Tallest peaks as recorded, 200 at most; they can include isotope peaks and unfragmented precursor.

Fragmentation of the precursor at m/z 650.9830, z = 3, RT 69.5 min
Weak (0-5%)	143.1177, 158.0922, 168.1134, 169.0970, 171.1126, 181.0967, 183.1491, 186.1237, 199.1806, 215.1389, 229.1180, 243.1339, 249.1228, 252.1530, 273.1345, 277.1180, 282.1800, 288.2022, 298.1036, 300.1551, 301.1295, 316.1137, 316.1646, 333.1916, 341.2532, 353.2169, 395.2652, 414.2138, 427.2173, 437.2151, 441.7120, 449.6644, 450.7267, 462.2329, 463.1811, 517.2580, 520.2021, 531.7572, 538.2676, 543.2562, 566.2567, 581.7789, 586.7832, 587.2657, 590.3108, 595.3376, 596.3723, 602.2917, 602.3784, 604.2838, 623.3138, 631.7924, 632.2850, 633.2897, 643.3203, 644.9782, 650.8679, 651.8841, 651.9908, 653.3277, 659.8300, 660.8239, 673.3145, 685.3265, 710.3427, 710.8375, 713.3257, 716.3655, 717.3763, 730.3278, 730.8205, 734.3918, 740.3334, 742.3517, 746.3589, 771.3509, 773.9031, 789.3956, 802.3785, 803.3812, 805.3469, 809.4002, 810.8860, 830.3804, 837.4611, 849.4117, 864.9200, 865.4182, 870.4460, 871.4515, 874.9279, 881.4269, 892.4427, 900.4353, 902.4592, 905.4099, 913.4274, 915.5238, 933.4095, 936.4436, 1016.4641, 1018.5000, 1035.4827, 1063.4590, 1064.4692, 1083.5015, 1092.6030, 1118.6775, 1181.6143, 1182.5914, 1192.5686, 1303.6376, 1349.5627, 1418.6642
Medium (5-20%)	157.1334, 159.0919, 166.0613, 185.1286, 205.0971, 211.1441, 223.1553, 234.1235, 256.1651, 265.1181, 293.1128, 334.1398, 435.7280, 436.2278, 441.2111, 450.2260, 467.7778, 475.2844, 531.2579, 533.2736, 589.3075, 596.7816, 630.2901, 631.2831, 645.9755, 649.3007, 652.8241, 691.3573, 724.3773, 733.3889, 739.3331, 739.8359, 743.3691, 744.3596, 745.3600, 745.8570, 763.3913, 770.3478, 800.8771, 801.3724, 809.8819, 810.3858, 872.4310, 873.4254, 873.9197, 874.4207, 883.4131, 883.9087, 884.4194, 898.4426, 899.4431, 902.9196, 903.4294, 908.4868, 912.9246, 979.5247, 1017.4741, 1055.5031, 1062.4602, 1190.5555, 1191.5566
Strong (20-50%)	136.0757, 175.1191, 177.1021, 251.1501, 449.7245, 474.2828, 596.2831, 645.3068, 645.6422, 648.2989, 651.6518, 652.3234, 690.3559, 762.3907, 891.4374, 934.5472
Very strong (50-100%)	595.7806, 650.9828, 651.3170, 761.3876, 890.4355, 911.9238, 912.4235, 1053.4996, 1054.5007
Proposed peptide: KGFEADLHYEATDWLR
Assignment confidence: almost certain
Could also be: none
Chemical formula: C89H127N23O27; Precursor error: -0.0 ppm; Matched intensity: 78%; Backbone bonds with an ion: 15 of 15; Precursor neutral mass: 1949.927 Da; Stretches of unproven order: none
Peaks accounted for:
mz,ion
136.0757,imm(Y)
158.0922,y_1-NH3
159.0919,imm(W)
168.1134,b_2-H2O
169.0970,b_2-NH3
175.1191,y_1
177.1021,internal-GF-CO
186.1237,b_2
205.0971,internal-GF
223.1553,internal-LH-CO
229.1180,internal-DL
249.1228,internal-FE-CO
251.1501,internal-LH
252.1530,internal-LH isotope
265.1181,internal-YE-CO
273.1345,internal-HY-CO
277.1180,internal-FE
288.2022,y_2
293.1128,internal-YE
298.1036,internal-EAD-H2O
300.1551,internal-ADL
301.1295,internal-HY
316.1137,internal-EAD
316.1646,b_3-NH3
333.1916,b_3
334.1398,internal-GFE
414.2138,internal-LHY
437.2151,y_7-NH3^2
441.2111,b_8-NH3^2
441.7120,b_8-NH3^2 isotope
449.7245,b_8^2
450.2260,b_8^2 isotope
450.7267,b_8^2 2nd isotope
462.2329,b_4
463.1811,internal-FEAD
474.2828,y_3
475.2844,y_3 isotope
531.2579,b_9^2
531.7572,b_9^2 isotope
533.2736,b_5
543.2562,internal-LHYE
587.2657,b_10-NH3^2
589.3075,y_4
590.3108,y_4 isotope
595.7806,b_10^2
596.2831,b_10^2 isotope
596.7816,b_10^2 2nd isotope
630.2901,b_6-H2O
643.3203,y_10-H2O^2
644.9782,prec-H2O^3
645.3068,prec-NH3^3
645.6422,prec-NH3^3 isotope
645.9755,prec-NH3^3 2nd isotope
648.2989,b_6
649.3007,b_6 isotope
650.9828,prec^3
651.3170,prec^3 isotope
651.6518,prec^3 2nd isotope
651.9908,prec^3 3rd isotope
673.3145,b_12-NH3^2
690.3559,y_5
691.3573,y_5 isotope
730.3278,b_13-H2O^2
730.8205,b_13-NH3^2
733.3889,a_7
734.3918,a_7 isotope
739.3331,b_13^2
739.8359,b_13^2 isotope
740.3334,b_13^2 2nd isotope
743.3691,b_7-H2O
744.3596,b_7-NH3
745.3600,y_12^2
745.8570,y_12^2 isotope
746.3589,y_12^2 2nd isotope
761.3876,b_7
762.3907,b_7 isotope
763.3913,b_7 2nd isotope
800.8771,y_13-H2O^2
801.3724,y_13-H2O^2 isotope
809.8819,y_13^2
810.3858,y_13^2 isotope
810.8860,y_13^2 2nd isotope
870.4460,a_8
871.4515,a_8 isotope
872.4310,y_7-H2O
881.4269,b_8-NH3
883.4131,y_14^2
883.9087,y_14^2 isotope
890.4355,y_7
891.4374,y_7 isotope
892.4427,y_7 2nd isotope
898.4426,b_8
899.4431,b_8 isotope
902.9196,y_15-H2O^2
903.4294,y_15-H2O^2 isotope
911.9238,y_15^2
912.4235,y_15^2 isotope
912.9246,y_15^2 2nd isotope
913.4274,y_15^2 3rd isotope
1035.4827,y_8-H2O
1053.4996,y_8
1054.5007,y_8 isotope
1055.5031,y_8 2nd isotope
1190.5555,b_10
1191.5566,b_10 isotope
1192.5686,b_10 2nd isotope
1303.6376,y_10
1418.6642,y_11

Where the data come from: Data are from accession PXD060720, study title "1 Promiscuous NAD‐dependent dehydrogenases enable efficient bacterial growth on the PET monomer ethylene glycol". Origin (species): Paracoccus denitrificans SD1. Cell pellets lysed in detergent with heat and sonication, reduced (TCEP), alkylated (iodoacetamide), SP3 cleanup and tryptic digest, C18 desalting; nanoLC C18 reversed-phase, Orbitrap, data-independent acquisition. Sample conditions: material: cells. Digestion enzyme: trypsin. MS/MS on Orbitrap Exploris 480, fragmentation by HCD.